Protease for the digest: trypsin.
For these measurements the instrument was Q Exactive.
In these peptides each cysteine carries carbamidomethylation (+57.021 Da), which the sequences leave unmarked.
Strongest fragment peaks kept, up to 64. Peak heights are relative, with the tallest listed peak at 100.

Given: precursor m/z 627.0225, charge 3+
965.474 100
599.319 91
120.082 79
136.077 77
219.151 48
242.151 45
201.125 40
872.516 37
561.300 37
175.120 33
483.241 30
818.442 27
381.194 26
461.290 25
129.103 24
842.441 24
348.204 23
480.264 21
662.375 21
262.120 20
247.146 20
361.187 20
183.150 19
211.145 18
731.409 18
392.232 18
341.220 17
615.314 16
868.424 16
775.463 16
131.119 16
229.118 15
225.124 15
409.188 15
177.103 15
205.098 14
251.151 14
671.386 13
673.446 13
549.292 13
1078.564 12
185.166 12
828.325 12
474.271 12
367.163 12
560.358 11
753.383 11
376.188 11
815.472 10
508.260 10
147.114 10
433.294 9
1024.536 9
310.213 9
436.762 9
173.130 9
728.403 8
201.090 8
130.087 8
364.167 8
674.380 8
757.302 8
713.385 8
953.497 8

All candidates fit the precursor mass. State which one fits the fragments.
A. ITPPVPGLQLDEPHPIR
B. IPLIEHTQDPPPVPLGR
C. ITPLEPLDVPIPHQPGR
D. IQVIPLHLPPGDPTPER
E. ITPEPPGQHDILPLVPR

Answer: D, IQVIPLHLPPGDPTPER. A count of matched b and y ions gives 3 for A, 3 for B, 1 for C, 9 for D and 2 for E.

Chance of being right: 0.99
Peaks accounted for:
175.12 y1
599.32 y5
868.42 y8
965.47 y9
483.24 y9(2+)
1078.56 y10
713.39 y13(2+)
242.15 b2
341.22 b3
225.12 b2-NH3
731.41 b14-NH3(2+)
310.21 int. VIP
348.20 int. PLH
367.16 int. PPGD
461.29 int. IPLH